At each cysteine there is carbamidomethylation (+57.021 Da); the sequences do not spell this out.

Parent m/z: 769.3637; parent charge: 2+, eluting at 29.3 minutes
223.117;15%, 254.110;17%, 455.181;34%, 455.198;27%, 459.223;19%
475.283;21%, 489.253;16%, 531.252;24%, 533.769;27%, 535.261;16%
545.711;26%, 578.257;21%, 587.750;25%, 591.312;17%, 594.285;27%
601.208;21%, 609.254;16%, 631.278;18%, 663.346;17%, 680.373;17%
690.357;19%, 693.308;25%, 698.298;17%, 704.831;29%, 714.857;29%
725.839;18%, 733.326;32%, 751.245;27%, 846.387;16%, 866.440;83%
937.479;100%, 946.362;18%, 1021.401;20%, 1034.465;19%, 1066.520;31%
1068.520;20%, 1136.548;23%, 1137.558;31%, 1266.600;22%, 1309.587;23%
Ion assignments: 533.769 = y9++ | 578.257 = internal-DYLW | 663.346 = y5-NH3+ | 680.373 = y5+ | 704.831 = y13++ | 866.440 = y7+ | 937.479 = y8+ | 1021.401 = b10+ | 1066.520 = y9+ | 1137.558 = y10+ | 1309.587 = y12+
Match: EVGDAEAADYLWAK [firm, 99%]
Monoisotopic mass: 1536.7096 Da
Intensity explained: 39%
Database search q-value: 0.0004
Measured neutral mass: 1536.713 Da

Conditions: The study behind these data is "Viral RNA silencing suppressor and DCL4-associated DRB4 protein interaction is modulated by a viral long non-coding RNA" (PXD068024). Source species: Nicotiana benthamiana. Conditions of this sample: material: leaf; treatment: TurboID-EYFP-p14 (bait); extract: streptavidin enrichment of biotinylated proteins; dose: 200 µM biotin; time: 40 h post-infiltration plus 6 h biotin; method: timsTOF Pro 2, DDA. Digestion: trypsin.